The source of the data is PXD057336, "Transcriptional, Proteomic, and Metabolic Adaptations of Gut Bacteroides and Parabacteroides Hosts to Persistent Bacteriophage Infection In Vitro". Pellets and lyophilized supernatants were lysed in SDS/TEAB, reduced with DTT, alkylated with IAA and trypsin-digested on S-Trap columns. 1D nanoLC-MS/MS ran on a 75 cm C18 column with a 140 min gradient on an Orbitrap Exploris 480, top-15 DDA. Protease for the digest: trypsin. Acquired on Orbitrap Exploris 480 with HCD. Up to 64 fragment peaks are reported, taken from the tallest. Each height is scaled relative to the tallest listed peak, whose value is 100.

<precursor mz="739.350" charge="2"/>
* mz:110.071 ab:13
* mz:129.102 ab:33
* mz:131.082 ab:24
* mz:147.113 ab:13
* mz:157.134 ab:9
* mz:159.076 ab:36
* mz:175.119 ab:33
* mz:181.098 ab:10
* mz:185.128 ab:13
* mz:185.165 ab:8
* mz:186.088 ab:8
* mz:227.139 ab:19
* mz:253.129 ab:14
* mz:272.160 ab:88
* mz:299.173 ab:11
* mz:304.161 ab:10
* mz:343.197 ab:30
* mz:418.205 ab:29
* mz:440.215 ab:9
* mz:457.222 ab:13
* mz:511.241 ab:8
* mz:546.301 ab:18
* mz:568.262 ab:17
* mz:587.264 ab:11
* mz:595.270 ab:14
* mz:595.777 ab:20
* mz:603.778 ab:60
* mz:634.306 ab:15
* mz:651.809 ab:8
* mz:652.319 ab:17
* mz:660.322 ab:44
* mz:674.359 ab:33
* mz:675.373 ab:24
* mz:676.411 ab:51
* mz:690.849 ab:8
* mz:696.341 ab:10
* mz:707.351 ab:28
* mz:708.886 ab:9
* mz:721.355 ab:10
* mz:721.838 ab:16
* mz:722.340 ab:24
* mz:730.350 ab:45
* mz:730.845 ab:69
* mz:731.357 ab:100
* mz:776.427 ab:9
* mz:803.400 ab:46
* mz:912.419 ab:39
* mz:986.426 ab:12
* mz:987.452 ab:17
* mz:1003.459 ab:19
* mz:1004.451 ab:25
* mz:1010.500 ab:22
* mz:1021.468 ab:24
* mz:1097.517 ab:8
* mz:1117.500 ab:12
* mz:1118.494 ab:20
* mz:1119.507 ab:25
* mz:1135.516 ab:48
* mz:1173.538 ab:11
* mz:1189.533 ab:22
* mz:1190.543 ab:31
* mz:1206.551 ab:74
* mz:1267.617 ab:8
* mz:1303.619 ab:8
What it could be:
* SAIANW(+31.99)EQKNER | very likely, 90%
Mods: dioxidation on W6
Chemical formula: C61H96N20O23
Calculated monoisotopic mass: 1476.6957 Da
Matched intensity: 61%
Bonds covered: 10 of 11
Neutral mass: 1476.685 Da
Identified fragments: 175.12 [y1], 304.16 [y2], 418.21 [y3], 546.30 [y4], 674.36 [y5], 803.40 [y6], 1021.47 [y7], 511.24 [y7^2+], 1135.52 [y8], 568.26 [y8^2+], 1206.55 [y9], 603.78 [y9^2+], 660.32 [y10^2+], 159.08 [b2], 272.16 [b3], 343.20 [b4], 1003.46 [y7-H2O], 1004.45 [y7-NH3], 1117.50 [y8-H2O], 1118.49 [y8-NH3], 1189.53 [y9-NH3], 595.27 [y9-NH3^2+], 651.81 [y10-NH3^2+], 440.22 [b5-NH3], 131.08 [a2], 730.35 [p-H2O^2+], 730.85 [p-NH3^2+], 157.13 [int(AI-CO)], 185.13 [int(AI)], 186.09 [int(AN)], 299.17 [int(IAN)], 1119.51 [y8-NH3 isotope], 1190.54 [y9-NH3 isotope]